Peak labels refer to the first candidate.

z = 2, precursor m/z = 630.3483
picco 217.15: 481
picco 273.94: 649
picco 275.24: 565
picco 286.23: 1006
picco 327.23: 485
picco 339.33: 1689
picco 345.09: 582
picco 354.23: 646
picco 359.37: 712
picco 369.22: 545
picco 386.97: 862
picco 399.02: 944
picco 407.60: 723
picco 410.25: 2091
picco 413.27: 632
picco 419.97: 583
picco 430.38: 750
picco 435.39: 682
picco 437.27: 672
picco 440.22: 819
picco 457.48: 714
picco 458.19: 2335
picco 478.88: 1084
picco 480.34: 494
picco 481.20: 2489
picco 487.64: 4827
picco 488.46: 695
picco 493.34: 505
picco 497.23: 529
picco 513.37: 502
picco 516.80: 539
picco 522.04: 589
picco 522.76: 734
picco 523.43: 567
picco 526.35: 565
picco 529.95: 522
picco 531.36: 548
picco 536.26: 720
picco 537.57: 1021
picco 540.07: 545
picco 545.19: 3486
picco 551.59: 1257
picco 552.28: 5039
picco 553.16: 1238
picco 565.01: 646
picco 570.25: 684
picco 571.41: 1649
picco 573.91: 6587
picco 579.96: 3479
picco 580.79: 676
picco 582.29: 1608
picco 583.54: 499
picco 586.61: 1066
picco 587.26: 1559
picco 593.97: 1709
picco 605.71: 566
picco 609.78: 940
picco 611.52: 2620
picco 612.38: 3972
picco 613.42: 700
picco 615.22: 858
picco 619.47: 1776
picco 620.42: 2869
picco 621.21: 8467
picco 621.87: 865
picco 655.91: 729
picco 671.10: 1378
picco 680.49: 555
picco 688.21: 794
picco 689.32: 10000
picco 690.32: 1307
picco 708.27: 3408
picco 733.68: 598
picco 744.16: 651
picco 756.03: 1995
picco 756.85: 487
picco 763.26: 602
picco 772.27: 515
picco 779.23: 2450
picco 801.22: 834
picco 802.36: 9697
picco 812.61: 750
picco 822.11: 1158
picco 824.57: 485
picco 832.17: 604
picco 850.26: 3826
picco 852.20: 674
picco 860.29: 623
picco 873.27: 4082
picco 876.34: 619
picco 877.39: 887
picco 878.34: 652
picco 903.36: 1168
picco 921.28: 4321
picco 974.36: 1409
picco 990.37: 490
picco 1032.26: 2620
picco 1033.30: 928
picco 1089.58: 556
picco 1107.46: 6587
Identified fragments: b3 = 286.23 | y2 = 339.33 | b4-H2O = 369.22 | b4 = 386.97 | y3 = 410.25 | b5-H2O = 440.22 | b5 = 458.19 | y4 = 481.20 | y9(2+) = 487.64 | y10(2+) = 545.19 | y5 = 552.28 | b6 = 571.41 | y11(2+) = 573.91 | parent-H2O(2+) = 621.21 | y6 = 689.32 | b7 = 708.27 | b8 = 779.23 | y7 = 802.36 | b9 = 850.26 | y8 = 873.27 | b10-H2O = 903.36 | b10 = 921.28 | y9 = 974.36 | b11 = 1107.46
Peptide candidates:
1) LGDTALHAAAWK[Label:13C(6)] (99%)
PTMs: a heavy SILAC label on K12
Monoisotopic mass: 1258.6765 Da
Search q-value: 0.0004
Observed mass: 1258.682 Da
Order not fixed by the main ion series: none

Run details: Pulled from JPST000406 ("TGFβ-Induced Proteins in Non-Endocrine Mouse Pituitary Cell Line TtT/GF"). The sample was prepared from Mus musculus. Conditions of this sample: strain: TtT/GF; material: cultured cells; silac mix: vehicle (light) and SB431542 TGFβ receptor I inhibitor (heavy); fraction: fraction 15. The protease used was trypsin. Spectra were acquired on LTQ Orbitrap. Fragment masses are of low resolution, good to about 0.5 m/z.